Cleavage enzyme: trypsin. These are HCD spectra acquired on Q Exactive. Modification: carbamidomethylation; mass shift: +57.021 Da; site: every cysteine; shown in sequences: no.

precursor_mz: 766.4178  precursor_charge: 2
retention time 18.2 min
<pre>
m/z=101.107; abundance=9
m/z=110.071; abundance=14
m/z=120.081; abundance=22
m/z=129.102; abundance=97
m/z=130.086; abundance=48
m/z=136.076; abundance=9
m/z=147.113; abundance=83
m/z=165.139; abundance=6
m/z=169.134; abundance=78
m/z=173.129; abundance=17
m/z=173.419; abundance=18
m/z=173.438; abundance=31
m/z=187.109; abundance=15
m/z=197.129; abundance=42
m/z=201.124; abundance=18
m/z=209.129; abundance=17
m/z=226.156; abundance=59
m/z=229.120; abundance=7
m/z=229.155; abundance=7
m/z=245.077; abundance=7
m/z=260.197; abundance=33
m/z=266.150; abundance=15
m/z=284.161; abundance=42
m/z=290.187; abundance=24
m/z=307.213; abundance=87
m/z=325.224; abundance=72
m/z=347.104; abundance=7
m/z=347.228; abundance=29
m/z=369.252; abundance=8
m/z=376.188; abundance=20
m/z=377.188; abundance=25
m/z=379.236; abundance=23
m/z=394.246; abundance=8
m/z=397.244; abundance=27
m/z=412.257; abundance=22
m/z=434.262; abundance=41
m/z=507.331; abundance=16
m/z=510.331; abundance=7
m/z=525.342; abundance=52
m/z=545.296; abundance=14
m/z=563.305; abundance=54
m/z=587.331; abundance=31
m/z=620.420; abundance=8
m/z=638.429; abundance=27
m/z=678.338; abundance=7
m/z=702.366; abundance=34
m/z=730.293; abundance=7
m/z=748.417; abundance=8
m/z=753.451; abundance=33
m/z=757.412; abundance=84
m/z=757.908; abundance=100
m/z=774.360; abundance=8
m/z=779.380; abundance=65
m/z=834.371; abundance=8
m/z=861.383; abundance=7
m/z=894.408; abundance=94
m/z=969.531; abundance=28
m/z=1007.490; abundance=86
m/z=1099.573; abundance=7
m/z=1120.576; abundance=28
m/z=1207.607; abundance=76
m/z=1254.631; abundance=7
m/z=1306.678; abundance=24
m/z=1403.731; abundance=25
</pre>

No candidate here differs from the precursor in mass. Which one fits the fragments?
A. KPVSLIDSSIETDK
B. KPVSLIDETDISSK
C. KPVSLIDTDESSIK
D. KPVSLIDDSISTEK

Result: C, KPVSLIDTDESSIK.

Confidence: very high
Fragment matches:
- 147.113: y1
- 260.197: y2
- 347.228: y3
- 434.262: y4
- 563.305: y5
- 678.338: y6
- 779.380: y7
- 894.408: y8
- 1007.490: y9
- 1120.576: y10
- 1207.607: y11
- 1306.678: y12
- 1403.731: y13
- 702.366: y13 2+
- 226.156: b2
- 325.224: b3
- 412.257: b4
- 525.342: b5
- 638.429: b6
- 753.451: b7
- 969.531: b9
- 129.102: y1-H2O
- 130.086: y1-NH3
- 545.296: y5-H2O
- 209.129: b2-NH3
- 307.213: b3-H2O
- 394.246: b4-H2O
- 507.331: b5-H2O
- 620.420: b6-H2O
- 1254.631: b12-H2O
- 101.107: a1
- 757.412: precursor-H2O 2+
- 757.908: precursor-NH3 2+
- 169.134: int(PV-CO)
- 173.129: int(SL-CO)
- 187.109: int(VS)
- 197.129: int(PV)
- 201.124: int(SL)
- 229.120: int(ID)
- 245.077: int(DE)
- 266.150: int(PVS-H2O)
- 284.161: int(PVS)
- 397.244: int(PVSL)
- 510.331: int(PVSLI)